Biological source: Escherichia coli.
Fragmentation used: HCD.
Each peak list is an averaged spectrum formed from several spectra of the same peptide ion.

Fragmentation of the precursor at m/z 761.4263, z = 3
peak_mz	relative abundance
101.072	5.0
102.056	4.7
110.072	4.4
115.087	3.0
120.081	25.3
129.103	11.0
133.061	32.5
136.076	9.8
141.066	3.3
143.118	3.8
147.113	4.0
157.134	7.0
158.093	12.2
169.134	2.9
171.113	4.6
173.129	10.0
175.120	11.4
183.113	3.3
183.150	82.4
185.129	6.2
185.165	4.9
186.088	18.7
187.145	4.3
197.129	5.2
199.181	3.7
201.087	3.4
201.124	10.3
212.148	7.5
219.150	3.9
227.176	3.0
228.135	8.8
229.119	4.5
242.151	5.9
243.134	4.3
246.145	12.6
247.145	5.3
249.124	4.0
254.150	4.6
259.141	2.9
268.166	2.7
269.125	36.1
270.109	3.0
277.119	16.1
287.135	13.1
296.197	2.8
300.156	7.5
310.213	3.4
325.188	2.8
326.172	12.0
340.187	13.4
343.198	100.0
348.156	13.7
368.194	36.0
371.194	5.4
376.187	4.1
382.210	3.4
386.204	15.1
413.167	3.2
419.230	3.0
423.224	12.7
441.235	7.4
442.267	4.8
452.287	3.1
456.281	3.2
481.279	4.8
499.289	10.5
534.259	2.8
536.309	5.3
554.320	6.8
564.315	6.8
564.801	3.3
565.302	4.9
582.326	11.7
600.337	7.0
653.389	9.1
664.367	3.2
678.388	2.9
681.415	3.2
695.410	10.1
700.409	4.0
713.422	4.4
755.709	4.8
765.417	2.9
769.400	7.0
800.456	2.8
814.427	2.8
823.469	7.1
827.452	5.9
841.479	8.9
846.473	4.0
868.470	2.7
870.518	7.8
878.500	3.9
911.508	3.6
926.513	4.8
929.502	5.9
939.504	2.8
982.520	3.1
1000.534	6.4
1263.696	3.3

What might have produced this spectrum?
  NATVITLQPLETLVFEAVPIN, 0.99

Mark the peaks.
{"immonium Q": 101.07, "immonium E": 102.06, "immonium F": 120.08, "y1": 133.06, "int AV-CO": 143.12, "a2": 158.09, "int VP-CO": 169.13, "int AV": 171.11, "int TV-CO": 173.13, "int TV-H2O": 183.11, "b2": 186.09, "int VP": 197.13, "int EA": 201.09, "int TV": 201.12, "int VF-CO": 219.15, "y2-H2O": 228.14, "y2-NH3": 229.12, "int LQ": 242.15, "int LE": 243.13, "y2": 246.15, "int VF": 247.15, "int FE-CO": 249.12, "a3": 259.14, "int AVP": 268.17, "b3-H2O": 269.13, "b3-NH3": 270.11, "int FE": 277.12, "b3": 287.14, "int EAV": 300.16, "int VPI": 310.21, "y3-H2O": 325.19, "y3-NH3": 326.17, "int PLE": 340.19, "y3": 343.20, "int FEA": 348.16, "b4-H2O": 368.19, "int VFE": 376.19, "b4": 386.20, "int PLET": 441.24, "y4": 442.27, "int LQPL": 452.29, "int ITLQ": 456.28, "b5-H2O": 481.28, "b5": 499.29, "int PLETL": 554.32, "b6-H2O": 582.33, "b6": 600.34, "int PLETLV": 653.39, "b7-H2O": 695.41, "b7": 713.42, "b8-H2O": 823.47, "b8": 841.48, "b12-H2O": 1263.70}